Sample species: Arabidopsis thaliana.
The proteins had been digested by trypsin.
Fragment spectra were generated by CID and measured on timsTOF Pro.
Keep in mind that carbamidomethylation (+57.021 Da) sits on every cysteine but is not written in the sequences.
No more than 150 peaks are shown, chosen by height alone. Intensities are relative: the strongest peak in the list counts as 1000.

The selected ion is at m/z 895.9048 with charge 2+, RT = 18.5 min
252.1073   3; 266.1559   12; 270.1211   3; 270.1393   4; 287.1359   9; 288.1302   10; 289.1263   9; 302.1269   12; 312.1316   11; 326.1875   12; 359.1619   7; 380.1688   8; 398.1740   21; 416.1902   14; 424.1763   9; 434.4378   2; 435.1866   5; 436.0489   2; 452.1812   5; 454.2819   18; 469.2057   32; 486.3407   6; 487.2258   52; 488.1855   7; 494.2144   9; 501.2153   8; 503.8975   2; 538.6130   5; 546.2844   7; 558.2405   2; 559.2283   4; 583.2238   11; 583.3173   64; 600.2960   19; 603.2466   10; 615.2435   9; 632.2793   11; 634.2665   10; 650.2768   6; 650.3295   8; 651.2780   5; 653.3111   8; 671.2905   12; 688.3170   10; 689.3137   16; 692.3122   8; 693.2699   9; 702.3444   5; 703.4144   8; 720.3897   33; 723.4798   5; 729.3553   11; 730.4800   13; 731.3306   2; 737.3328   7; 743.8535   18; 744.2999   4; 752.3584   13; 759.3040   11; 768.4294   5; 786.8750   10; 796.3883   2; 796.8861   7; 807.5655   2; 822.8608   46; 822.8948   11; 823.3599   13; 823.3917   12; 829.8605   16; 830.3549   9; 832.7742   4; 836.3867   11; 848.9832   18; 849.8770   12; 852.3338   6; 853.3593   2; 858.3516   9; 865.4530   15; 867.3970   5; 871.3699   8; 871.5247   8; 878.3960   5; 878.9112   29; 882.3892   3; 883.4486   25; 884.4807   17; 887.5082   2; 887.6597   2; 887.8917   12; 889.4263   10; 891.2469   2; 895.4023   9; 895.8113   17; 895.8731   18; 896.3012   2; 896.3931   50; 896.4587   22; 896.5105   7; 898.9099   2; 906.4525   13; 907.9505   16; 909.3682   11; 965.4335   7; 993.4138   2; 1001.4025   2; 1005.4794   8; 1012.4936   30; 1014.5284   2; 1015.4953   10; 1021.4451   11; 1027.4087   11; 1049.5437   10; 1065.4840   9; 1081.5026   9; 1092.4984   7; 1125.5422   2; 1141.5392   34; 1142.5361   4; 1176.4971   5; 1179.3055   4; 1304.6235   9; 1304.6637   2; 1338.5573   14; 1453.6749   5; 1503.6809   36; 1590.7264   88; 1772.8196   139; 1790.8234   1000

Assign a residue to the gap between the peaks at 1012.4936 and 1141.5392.
Delta = 129.0456; match: glutamate (E) (residue mass 129.0426).

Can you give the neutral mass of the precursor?
With 1.00728 as the proton mass, (m/z − 1.00728) × 2 = 1789.795 Da.

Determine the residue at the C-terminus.
Residue: lysine (K).

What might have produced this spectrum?
- EASQAYEEYHEAVHK | 0.99

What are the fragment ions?
454.2819	y4
583.3173	y5
720.3897	y6
883.4486	y7
1012.4936	y8
1141.5392	y9
1304.6235	y10
688.3170	y11(2+)
1503.6809	y12
752.3584	y12(2+)
1590.7264	y13
487.2258	b5
650.2768	b6
822.8608	b14(2+)
865.4530	y7-H2O
743.8535	y12-NH3(2+)
786.8750	y13-H2O(2+)
398.1740	b4-H2O
469.2057	b5-H2O
632.2793	b6-H2O
1790.8234	parent
287.1359	int. ASQ
501.2153	int. YHEA
823.3599	b14(2+)+i
1142.5361	y9+i